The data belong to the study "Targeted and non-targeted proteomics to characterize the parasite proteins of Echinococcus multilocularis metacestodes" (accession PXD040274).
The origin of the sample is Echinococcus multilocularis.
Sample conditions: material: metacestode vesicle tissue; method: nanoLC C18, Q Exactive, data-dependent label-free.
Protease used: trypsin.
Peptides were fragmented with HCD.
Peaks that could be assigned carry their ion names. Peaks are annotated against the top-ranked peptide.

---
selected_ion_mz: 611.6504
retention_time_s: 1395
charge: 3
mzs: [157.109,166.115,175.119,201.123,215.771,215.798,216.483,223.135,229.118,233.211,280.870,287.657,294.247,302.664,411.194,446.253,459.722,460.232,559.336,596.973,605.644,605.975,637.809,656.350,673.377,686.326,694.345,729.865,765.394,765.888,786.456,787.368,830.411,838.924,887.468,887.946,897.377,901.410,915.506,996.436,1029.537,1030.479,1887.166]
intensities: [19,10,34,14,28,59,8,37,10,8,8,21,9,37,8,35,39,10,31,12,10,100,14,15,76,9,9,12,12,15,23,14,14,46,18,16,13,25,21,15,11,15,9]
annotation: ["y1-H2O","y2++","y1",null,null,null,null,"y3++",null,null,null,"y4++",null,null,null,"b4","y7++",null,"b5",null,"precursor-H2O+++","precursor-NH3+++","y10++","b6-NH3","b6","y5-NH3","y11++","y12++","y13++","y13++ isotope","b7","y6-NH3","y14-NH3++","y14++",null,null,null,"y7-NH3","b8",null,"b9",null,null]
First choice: RFAAINLENTEENRR
P(correct): 99%
Other contenders: -
Monoisotopic mass: 1831.9289 Da | Precursor mass error: +0.3 ppm | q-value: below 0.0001 | Neutral mass: 1831.929 Da